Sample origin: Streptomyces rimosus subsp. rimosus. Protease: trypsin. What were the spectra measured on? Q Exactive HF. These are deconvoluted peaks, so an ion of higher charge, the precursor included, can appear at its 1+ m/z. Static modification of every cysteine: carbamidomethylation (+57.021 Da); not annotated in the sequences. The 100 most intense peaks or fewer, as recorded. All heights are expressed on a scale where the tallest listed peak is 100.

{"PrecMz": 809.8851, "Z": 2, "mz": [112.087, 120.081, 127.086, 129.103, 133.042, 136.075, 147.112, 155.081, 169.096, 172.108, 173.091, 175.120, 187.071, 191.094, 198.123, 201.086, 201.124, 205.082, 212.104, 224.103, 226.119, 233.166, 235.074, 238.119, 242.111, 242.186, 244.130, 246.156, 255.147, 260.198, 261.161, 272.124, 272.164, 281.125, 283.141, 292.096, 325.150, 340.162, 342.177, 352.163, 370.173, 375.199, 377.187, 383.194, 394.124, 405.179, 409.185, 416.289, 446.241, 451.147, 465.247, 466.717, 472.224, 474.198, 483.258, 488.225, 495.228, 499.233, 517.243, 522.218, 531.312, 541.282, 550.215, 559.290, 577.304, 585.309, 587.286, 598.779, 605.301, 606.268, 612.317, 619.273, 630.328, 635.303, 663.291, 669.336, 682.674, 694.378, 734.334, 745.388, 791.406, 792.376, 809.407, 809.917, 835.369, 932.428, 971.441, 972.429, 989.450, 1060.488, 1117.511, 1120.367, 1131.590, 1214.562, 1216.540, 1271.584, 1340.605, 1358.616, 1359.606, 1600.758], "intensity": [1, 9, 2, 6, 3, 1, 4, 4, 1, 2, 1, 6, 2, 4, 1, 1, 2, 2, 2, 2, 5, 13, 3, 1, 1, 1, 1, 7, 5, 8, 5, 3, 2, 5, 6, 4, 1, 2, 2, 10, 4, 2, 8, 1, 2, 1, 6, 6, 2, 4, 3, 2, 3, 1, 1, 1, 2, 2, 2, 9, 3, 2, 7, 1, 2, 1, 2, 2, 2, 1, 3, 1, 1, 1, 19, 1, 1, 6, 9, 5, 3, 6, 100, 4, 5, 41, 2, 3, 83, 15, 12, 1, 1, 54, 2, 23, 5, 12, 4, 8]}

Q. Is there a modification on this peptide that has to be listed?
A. No.

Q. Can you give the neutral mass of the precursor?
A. It is 1617.756 Da, since (m/z − 1.00728) × 2 gives that value.

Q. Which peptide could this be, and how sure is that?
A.
1. LFSGPGAGPTAGCAEAR [very high]

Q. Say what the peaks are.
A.
y1	175.120
y2	246.156
y3	375.199
y4	446.241
y5	606.268
y6	663.291
y7	734.334
y8	835.369
y9	932.428
y9(2+)	466.717
y10	989.450
y10(2+)	495.228
y11	1060.488
y12	1117.511
y13	1214.562
y14	1271.584
y15	1358.616
b2	261.161
b6	559.290
b7	630.328
y8-H2O(2+)	409.185
y10-H2O	971.441
y10-NH3	972.429
y13-H2O(2+)	598.779
y15-H2O	1340.605
b6-H2O	541.282
b7-H2O	612.317
b8-H2O	669.336
a2	233.166
internal-GP-CO	127.086
internal-GP	155.081
internal-TA	173.091
internal-AE	201.086
internal-GPG	212.104
internal-PGA	226.119
internal-AEA	272.124
internal-GPGA	283.141
immonium R-NH3	112.087
immonium F	120.081
immonium C(cam)	133.042

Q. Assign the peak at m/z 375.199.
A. m/z 375.199 is assigned as y3, that is, the last 3 residues (EAR), charge 1+.

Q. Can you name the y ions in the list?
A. y1, y2, y3, y4, y5, y6, y7, y8, y9, y10, y11, y12, y13, y14 and y15.